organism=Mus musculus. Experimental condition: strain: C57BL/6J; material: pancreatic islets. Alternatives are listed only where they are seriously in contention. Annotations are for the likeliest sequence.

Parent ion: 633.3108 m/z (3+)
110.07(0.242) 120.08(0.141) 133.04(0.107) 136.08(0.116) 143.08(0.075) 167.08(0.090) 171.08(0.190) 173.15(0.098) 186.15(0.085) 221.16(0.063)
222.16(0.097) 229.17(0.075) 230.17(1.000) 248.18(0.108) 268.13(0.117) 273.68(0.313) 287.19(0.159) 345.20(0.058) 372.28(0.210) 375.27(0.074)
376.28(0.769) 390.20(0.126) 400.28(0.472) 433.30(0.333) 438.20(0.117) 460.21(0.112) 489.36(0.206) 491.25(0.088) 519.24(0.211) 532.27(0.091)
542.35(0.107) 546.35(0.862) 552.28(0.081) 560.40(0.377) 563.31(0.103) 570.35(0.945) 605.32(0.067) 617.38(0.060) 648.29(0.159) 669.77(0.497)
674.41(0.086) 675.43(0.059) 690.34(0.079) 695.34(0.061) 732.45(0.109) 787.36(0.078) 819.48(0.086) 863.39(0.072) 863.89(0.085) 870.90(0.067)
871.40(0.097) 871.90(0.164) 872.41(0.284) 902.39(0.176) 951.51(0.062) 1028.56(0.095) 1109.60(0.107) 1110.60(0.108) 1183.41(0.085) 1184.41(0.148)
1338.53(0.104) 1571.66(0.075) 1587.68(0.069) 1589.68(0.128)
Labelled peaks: y1 +K(tmt) (376.28) | y2 +L (489.36) | y3 +A (560.40) | y4 +D (675.43) | y5 +G (732.45) | y6 +S (819.48) | y10^2 (690.34) | b1 +(tmt)-C(cam) (390.20) | b2 +E (519.24) | b3 +E (648.29) | b5^2 +RN(deam) (460.21) | b9 (1338.53) | b9^2 (669.77) | b4-NH3 (787.36) | b5-NH3 (902.39) | a2 (491.25) | imm(C(cam)) (133.04) | whole tag (230.17)
Assignment: (tmt)-C(cam)EERN(deam)C(cam)SGDALK(tmt) (0.99)
Molecular formula: C70[13C]8H130N20[15N]2O28S2; Error: +1.6 ppm; Protein: GPI-specific phospholipase A2-like PGAP3 (Pgap3, A2A559); Residues: 36-47; Observed mass: 1896.911 Da